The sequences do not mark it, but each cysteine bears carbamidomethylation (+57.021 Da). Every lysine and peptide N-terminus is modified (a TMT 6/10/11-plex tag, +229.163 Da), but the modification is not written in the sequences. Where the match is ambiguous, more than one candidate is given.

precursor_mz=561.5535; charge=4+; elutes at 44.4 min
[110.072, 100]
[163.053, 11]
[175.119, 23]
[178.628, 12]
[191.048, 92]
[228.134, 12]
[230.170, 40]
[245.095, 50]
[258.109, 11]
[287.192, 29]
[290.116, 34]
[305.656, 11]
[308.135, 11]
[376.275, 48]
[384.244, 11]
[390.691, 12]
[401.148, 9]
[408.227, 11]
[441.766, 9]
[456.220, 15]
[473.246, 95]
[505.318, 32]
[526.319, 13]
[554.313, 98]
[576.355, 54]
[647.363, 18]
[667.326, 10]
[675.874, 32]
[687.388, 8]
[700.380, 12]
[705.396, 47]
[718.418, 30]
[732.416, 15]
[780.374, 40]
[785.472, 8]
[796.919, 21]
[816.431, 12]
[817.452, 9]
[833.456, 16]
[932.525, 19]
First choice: GPP(ox)GPP(ox)GKDGLP(ox)GHP(ox)GQR
Posterior probability: 70%
Alternatives: none in contention
Measured neutral mass: 2242.185 Da
Matched peaks: 175.119 y1 +R; 473.246 y4 +P(ox)GQ; 305.656 y5++ +H; 667.326 y6 +G; 780.374 y7 +P(ox); 390.691 y7++; 796.919 y13++; 287.192 b1 +G; 384.244 b2 +P; 554.313 b4 +P(ox)G; 647.363 b9++; 675.874 b10++ +G; 732.416 b11++ +L; 817.452 b13++ +P(ox)G; 456.220 y4-NH3; 526.319 a4; 308.135 internal P(ox)GH; 700.380 internal P(ox)GKDG; 110.072 immonium H; 230.170 cleaved tag

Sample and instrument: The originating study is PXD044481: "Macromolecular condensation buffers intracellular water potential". The biological source of the sample is Mus musculus. Conditions of this sample: material: primary lung fibroblasts; tmt channels: control, hypoosmotic, hyperosmotic, low temperature, high temperature (duplicates) mixed in one run. Proteins were subjected to digestion with trypsin. Mass spectrometer Q Exactive, fragmentation HCD.